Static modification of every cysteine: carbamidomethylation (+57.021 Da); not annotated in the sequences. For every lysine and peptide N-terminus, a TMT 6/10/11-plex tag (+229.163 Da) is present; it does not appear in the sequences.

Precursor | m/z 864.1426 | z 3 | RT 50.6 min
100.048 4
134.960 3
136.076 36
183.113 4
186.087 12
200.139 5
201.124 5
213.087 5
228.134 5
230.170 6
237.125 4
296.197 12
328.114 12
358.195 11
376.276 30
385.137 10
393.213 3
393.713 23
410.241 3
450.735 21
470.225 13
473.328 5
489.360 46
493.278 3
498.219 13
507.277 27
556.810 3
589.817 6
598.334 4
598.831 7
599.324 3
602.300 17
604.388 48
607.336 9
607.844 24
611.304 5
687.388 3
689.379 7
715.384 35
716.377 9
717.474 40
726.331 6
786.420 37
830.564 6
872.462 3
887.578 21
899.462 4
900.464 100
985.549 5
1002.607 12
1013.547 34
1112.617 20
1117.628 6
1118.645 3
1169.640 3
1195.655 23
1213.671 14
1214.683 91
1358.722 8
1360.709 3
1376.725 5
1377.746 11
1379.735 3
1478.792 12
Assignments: 136.076 imm(Y); 183.113 VT-H2O internal; 186.087 AN internal; 200.139 NI-CO internal; 201.124 VT internal; 213.087 PD internal; 228.134 NI internal; 230.170 whole tag; 328.114 PDD internal; 376.276 y1; 385.137 PDDG internal; 489.360 y2; 498.219 PDDGL internal; 602.300 b3; 604.388 y3; 607.844 y9^2; 611.304 PDDGLI internal; 687.388 a4; 689.379 y10^2; 715.384 b4; 717.474 y4; 786.420 b5; 830.564 y5; 887.578 y6; 900.464 b6; 985.549 a7; 1002.607 y7; 1013.547 b7; 1112.617 b8; 1117.628 y8; 1195.655 b9-H2O; 1213.671 b9; 1214.683 y9; 1358.722 b10-H2O; 1360.709 y10-NH3; 1376.725 b10; 1377.746 y10; 1478.792 y11
Assignment: EENIANIVTYPDDGLIDLK - 0.99
Calculated mass: 2589.3943 Da
Precursor error: +4.5 ppm
Bond coverage: 16 of 18
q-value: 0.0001
Precursor neutral mass: 2589.406 Da
Order not shown by the fragments: E1-N3

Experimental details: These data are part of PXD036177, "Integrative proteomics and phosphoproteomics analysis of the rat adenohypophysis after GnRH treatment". Sample species: Rattus norvegicus. Conditions of this sample: material: adenohypophysis; multiplexed conditions: negative control and GnRH (gonadorelin) treated. Proteolysis: trypsin. Precursors were fragmented using HCD; instrument: Q Exactive HF.